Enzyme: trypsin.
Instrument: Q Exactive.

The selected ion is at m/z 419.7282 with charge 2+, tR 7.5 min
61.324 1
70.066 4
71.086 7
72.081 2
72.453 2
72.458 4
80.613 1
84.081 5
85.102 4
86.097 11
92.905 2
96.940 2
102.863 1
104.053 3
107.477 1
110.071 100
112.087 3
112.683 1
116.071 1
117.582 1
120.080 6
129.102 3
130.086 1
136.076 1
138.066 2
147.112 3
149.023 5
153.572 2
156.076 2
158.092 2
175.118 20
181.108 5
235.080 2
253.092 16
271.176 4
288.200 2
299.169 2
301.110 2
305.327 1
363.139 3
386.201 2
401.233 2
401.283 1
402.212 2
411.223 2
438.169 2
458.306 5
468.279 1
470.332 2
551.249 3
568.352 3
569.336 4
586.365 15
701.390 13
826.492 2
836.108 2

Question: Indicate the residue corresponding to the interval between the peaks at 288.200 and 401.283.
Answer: The distance between the peaks is 113.083, which fits the residue mass of leucine or isoleucine (L/I), 113.084.

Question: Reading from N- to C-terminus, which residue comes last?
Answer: Arginine, symbol R.

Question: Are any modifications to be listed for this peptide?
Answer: No, none to report.

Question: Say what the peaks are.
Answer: y1 at 175.118, y2 at 288.200, y3 at 401.283, y4 at 458.306, y5 at 586.365, y6 at 701.390, b2 at 253.092, b4 at 438.169, b5 at 551.249, y1-NH3 at 158.092, y2-NH3 at 271.176, y5-NH3 at 569.336, b2-H2O at 235.080, b3-H2O at 363.139, int. QGI at 299.169, int. DQG at 301.110, Imm-L/I at 86.097, Imm-H at 110.071, Imm-R-NH3 at 112.087

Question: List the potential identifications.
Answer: HDQGILR, probability 99%